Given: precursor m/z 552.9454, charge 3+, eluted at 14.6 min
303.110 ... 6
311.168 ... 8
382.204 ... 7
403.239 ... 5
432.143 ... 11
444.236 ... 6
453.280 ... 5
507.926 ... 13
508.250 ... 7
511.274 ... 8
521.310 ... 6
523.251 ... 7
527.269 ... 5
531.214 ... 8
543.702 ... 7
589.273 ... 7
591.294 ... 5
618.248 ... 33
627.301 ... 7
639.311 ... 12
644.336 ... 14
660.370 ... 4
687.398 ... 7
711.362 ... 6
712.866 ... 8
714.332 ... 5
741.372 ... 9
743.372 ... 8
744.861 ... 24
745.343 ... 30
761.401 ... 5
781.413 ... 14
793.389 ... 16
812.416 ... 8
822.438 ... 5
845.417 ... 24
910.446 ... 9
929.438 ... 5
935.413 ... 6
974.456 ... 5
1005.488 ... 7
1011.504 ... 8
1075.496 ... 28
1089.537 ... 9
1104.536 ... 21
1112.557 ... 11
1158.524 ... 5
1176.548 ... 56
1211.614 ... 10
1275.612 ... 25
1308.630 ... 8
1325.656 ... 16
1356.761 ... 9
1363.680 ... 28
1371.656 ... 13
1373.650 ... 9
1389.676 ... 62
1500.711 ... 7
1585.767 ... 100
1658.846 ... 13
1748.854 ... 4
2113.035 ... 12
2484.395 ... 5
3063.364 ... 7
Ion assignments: 303.110 is y2 | 432.143 is y3 | 531.214 is y4 | 618.248 is y5 | 845.417 is y7 | 974.456 is y8 | 1075.496 is y9 | 1176.548 is y10 | 1275.612 is y11 | 1389.676 is y12 | 744.861 is y13 2+ | 1585.767 is y14 | 793.389 is y14 2+ | 382.204 is b4 | 812.416 is b8 | 781.413 is y7-CH4SO | 910.446 is y8-CH4SO | 1011.504 is y9-CH4SO | 1112.557 is y10-CH4SO | 1158.524 is y10-H2O | 1211.614 is y11-CH4SO | 1325.656 is y12-CH4SO | 1371.656 is y12-H2O | 712.866 is y13-CH4SO 2+ | 761.401 is y14-CH4SO 2+ | 511.274 is b10-H2O 2+ | 311.168 is internal PVN | 444.236 is internal EVKS
Candidate: APVNVTTEVKSVEM(ox)H [very strong]
Modified residues: oxidation on M14
Chemical formula: C70H117N19O25S
Theoretical neutral mass: 1655.8189 Da
Error: -2.7 ppm
Bond coverage: 12 of 14
Stretches of unproven order: V9-K10, M14-H15

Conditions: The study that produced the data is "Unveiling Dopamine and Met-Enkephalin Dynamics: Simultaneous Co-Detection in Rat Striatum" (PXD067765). The sample derives from Rattus norvegicus. Fast-scan cyclic voltammetry at carbon microelectrodes was used to co-detect dopamine and met-enkephalin release in rat striatal slices under electrical stimulation of varying parameters. Peptides released from slices were captured on C18 microbeads and analysed by mass spectrometry to validate the enkephalin signals. Released neuropeptides captured on C18 microbeads placed on striatal slices, eluted and analysed by nanoLC-nanoESI-TIMS-MS/MS on a Bruker timsTOF Pro 2. Conditions of this sample: material: striatal slice releasate; extract: C18 microbead capture. Digestion protocol: none (no protease). The spectra were recorded on timsTOF Pro 2.